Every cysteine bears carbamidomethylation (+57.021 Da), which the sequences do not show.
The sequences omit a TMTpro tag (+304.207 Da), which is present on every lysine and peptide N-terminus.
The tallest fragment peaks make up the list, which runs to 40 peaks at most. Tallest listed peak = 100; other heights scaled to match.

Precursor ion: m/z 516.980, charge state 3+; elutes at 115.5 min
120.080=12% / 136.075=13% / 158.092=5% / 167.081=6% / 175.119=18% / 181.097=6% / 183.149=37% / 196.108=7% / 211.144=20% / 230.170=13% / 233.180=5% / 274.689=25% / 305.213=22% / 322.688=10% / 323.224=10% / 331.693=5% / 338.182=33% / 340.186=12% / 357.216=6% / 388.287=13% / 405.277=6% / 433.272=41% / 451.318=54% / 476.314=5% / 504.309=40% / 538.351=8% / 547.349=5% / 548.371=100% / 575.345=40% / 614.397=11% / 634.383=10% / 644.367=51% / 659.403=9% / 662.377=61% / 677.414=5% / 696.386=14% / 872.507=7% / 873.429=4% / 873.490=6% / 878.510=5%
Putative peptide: QAASPLEPK, confident, 99%
Monoisotopic mass: 1547.9168 Da | Intensity explained: 73% | Bond coverage: 7 of 8 | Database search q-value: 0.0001 | Measured neutral mass: 1547.918 Da | Order not fixed by the main ion series: P5-L6
Annotation:
120.080=12% "?" / 136.075=13% "?" / 158.092=5% "?" / 167.081=6% "?" / 175.119=18% "?" / 181.097=6% "?" / 183.149=37% "int PL-CO" / 196.108=7% "?" / 211.144=20% "int PL" / 230.170=13% "?" / 233.180=5% "?" / 274.689=25% "y2++" / 305.213=22% "whole tag" / 322.688=10% "?" / 323.224=10% "?" / 331.693=5% "?" / 338.182=33% "?" / 340.186=12% "int PLE" / 357.216=6% "?" / 388.287=13% "?" / 405.277=6% "a1" / 433.272=41% "b1" / 451.318=54% "y1" / 476.314=5% "a2" / 504.309=40% "b2" / 538.351=8% "?" / 547.349=5% "a3" / 548.371=100% "y2" / 575.345=40% "b3" / 614.397=11% "?" / 634.383=10% "a4" / 644.367=51% "b4-H2O" / 659.403=9% "y3-H2O" / 662.377=61% "b4" / 677.414=5% "y3" / 696.386=14% "?" / 872.507=7% "b6" / 873.429=4% "?" / 873.490=6% "?" / 878.510=5% "?"

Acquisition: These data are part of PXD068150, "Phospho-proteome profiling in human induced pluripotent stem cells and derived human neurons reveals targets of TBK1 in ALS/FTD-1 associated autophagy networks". Sample source (organism): Homo sapiens. Recorded for this sample: method: TMTpro 18-plex, Orbitrap HCD MS2. Proteolysis was carried out with trypsin. Fragmentation was done with HCD.